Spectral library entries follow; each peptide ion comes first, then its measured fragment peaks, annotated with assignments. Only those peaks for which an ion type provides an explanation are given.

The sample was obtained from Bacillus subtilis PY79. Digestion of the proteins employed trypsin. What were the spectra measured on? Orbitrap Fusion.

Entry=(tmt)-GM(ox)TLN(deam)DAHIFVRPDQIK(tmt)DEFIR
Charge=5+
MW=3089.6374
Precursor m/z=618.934
|Ion m/z|RA|assignment|
|---:|---:|---:|
|110.0713|35|imm H|
|120.0807|11|imm F|
|175.1190|15|y1|
|181.1084|3|int AH-CO|
|209.1033|8|int AH|
|230.1703|19|cleaved tag|
|231.0616|2|int N(deam)D|
|233.1651|2|int IF-CO|
|251.1505|4|int HI|
|261.1601|3|int IF|
|287.1921|7|b1|
|324.1305|3|int DAH|
|370.2292|4|b2-CH4SO|
|434.2284|8|b2|
|435.2719|6|y3|
|439.1581|4|int N(deam)DAH|
|471.2773|14|b3-CH4SO|
|535.2761|18|b3|
|564.3151|18|y4|
|584.3619|6|b4-CH4SO|
|602.3367|5|int K(tmt)DE|
|630.8684|3|y8-NH3(2+)|
|699.3892|7|b5-CH4SO|
|814.4166|19|b6-CH4SO|
|878.4154|9|b6|
|885.4531|13|b7-CH4SO|
|949.4536|6|b7|
|1277.7454|19|y8|
|1489.8240|19|y10|
|1875.0297|12|y13-NH3|
|1892.0630|68|y13|
|2005.1523|100|y14|
|2142.2056|25|y15|
|2213.2422|23|y16|
|2328.2664|17|y17|
|2426.2737|4|y18-NH3|
|2443.2769|41|y18|
$$$$
Estimated confidence: confident, 98%

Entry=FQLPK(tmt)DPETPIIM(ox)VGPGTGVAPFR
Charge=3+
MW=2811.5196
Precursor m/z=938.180
|Ion m/z|RA|assignment|
|---:|---:|---:|
|101.0710|6|imm Q|
|120.0805|38|imm F|
|175.1190|13|y1|
|212.1036|4|int GPG|
|230.1704|72|cleaved tag|
|259.1080|7|b2-NH3|
|276.1347|38|b2|
|310.1401|4|int PET-H2O|
|312.1924|4|int TPI|
|313.1519|4|int GPGT|
|324.2282|7|int PII|
|328.1510|8|int PET|
|389.2202|5|b3|
|402.2175|39|y3-NH3|
|412.2194|6|int PGTGV|
|419.2408|12|y3|
|471.2648|6|b6-NH3(2+)|
|473.2520|6|y4-NH3|
|490.2780|10|y4|
|570.3464|62|int PK(tmt)D|
|646.3693|22|y6|
|683.4312|21|int LPK(tmt)D|
|730.3917|4|y7-NH3|
|747.4211|6|y7|
|796.4415|17|int PK(tmt)DPE|
|804.4391|7|y8|
|843.5259|10|b5|
|897.4905|19|int PK(tmt)DPET|
|901.4916|54|y9|
|940.4992|4|y10-H2O|
|941.4885|4|y10-NH3|
|958.5193|100|y10|
|1040.5541|4|y11-NH3|
|1057.5824|48|y11|
|1140.6194|43|y12-CH4SO|
|1184.6553|10|b8|
|1253.7032|29|y13-CH4SO|
|1267.6949|6|b9-H2O|
|1285.7002|13|b9|
|1463.8354|21|y15-CH4SO|
$$$$
Estimated confidence: confident, 98%

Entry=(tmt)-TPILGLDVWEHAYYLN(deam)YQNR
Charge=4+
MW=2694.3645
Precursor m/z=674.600
|Ion m/z|RA|assignment|
|---:|---:|---:|
|102.0552|3|imm E|
|110.0716|73|imm H|
|136.0761|39|imm Y|
|143.1183|8|int LG-CO|
|159.0921|21|imm W|
|171.1132|7|int LG|
|175.1195|11|y1|
|201.1240|3|int LD-CO|
|209.1039|12|int HA|
|229.1190|5|int LD|
|230.1709|35|cleaved tag|
|249.0990|5|int EH-H2O|
|267.1098|6|int EH|
|272.1364|3|y2-NH3|
|289.1625|4|y2|
|303.2239|7|a1|
|316.1309|4|int WE|
|331.2190|56|b1|
|338.1476|5|int EHA|
|400.1946|3|y3-NH3|
|400.2765|17|a2|
|417.2216|9|y3|
|428.2721|3|b2|
|453.1884|3|int WEH|
|513.3615|28|a3|
|541.3568|100|b3|
|580.2855|60|y4|
|626.4454|5|a4|
|654.4413|24|b4|
|678.2863|3|y5-NH3|
|695.3129|46|y5|
|711.4626|54|b5|
|791.3729|3|y6-NH3|
|808.3970|21|y6|
|939.5722|26|b7|
|971.4603|36|y7|
|1038.6410|12|b8|
|1134.5227|56|y8|
|1205.5604|51|y9|
|1224.7203|4|b9|
|1342.6196|38|y10|
|1353.7642|20|b10|
|1471.6582|7|y11|
|1490.8251|28|b11|
|1561.8613|24|b12|
|1724.9393|7|b13|
$$$$
Estimated confidence: confident, 99%

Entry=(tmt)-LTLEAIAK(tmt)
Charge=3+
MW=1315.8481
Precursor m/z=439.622
|Ion m/z|RA|assignment|
|---:|---:|---:|
|102.0550|6|imm E|
|157.1336|6|int AI-CO|
|185.1286|1|int AI|
|230.1705|29|cleaved tag|
|315.2599|7|a1|
|343.2549|17|b1|
|376.2765|53|y1|
|416.3082|4|a2|
|426.2923|8|b2-H2O|
|430.2878|2|y2-NH3|
|444.3030|42|b2|
|447.3139|98|y2|
|529.3927|9|a3|
|539.3771|6|b3-H2O|
|543.3730|1|y3-NH3|
|557.3875|38|b3|
|560.3983|13|y3|
|631.4362|7|y4|
|658.4355|19|a4|
|668.4215|1|b4-H2O|
|686.4304|100|b4|
|729.4717|5|a5|
|739.4580|2|b5-H2O|
|757.4681|33|b5|
$$$$
Estimated confidence: confident, 99%